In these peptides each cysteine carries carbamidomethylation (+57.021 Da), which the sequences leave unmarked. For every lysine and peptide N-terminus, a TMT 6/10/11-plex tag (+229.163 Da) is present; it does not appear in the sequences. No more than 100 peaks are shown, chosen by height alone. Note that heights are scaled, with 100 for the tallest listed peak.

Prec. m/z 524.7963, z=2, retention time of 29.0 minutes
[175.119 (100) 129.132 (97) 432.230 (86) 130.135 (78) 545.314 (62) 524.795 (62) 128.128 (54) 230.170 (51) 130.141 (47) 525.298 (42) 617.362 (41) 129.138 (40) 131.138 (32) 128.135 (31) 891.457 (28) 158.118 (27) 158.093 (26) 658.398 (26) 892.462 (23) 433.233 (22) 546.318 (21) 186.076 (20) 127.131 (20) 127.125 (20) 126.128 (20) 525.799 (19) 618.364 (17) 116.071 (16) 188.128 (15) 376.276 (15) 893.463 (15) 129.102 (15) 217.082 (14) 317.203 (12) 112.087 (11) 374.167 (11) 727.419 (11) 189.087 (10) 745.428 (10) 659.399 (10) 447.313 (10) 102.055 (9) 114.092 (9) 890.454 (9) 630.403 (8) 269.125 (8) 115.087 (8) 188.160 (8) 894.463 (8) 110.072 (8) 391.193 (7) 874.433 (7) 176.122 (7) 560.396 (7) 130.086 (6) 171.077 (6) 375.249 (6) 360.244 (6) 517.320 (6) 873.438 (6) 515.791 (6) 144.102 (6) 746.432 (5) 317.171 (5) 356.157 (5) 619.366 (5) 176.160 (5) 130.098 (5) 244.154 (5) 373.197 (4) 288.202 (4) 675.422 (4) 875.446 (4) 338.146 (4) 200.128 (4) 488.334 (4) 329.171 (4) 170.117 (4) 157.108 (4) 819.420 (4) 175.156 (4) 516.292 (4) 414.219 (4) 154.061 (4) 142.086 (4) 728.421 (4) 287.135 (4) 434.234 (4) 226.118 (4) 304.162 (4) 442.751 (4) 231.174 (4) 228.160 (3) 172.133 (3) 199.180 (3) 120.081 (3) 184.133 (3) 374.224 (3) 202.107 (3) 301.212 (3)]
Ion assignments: y(1) 175.119, y(2) 304.162, y(3) 391.193, y(5) 617.362, b(1) 317.203, b(2) 432.230, b(3) 545.314, b(4) 658.398, b(5) 745.428, y(1)-H2O 157.108, y(1)-NH3 158.093, y(2)-NH3 287.135, y(3)-NH3 374.167, b(2)-H2O 414.219, b(5)-H2O 727.419, a(3) 517.320, a(4) 630.403, parent-H2O^2+ 515.791, parent^2+ 524.795, int. SE-CO 189.087, int. SE 217.082, imm E 102.055, imm R-NH3 112.087, tag ion 230.170, tag reporter 126.128, tag reporter 127.125, tag reporter 127.131, tag reporter 128.128, tag reporter 128.135, tag reporter 129.132, tag reporter 129.138, tag reporter 130.135, tag reporter 130.141, tag reporter 131.138, y(1) M+1 176.122, tag ion M+1 231.174, b(2) M+1 433.233, b(2) M+2 434.234, parent-H2O^2+ M+1 516.292, parent^2+ M+1 525.298, parent^2+ M+2 525.799, b(3) M+1 546.318, y(5) M+1 618.364, y(5) M+2 619.366, b(4) M+1 659.399, b(5)-H2O M+1 728.421, b(5) M+1 746.432
Candidates, best first:
1) SDLISER, 99%
Mods: only the fixed ones
Elemental formula: C41[13C]4H78N11[15N]O16
Cleavages seen: 6 of 6
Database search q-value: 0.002
Protein: Polyunsaturated fatty acid lipoxygenase ALOX15 (Alox15, P39654)
Observed mass: 1047.578 Da
Order taken from the database: none

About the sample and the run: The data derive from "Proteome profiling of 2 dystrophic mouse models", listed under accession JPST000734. The sample was obtained from Mus musculus. Sample conditions: strain: C57BL/6 background; material: tibialis anterior muscle; health: mixed: healthy and Duchenne muscular dystrophy models; time: 80 weeks of age; multiplexed genotypes: wild type, mdx, mdx52 (3 mice each); fraction: IEF fraction 35. Protein cleavage by trypsin. How were the spectra acquired? On Q Exactive, using HCD.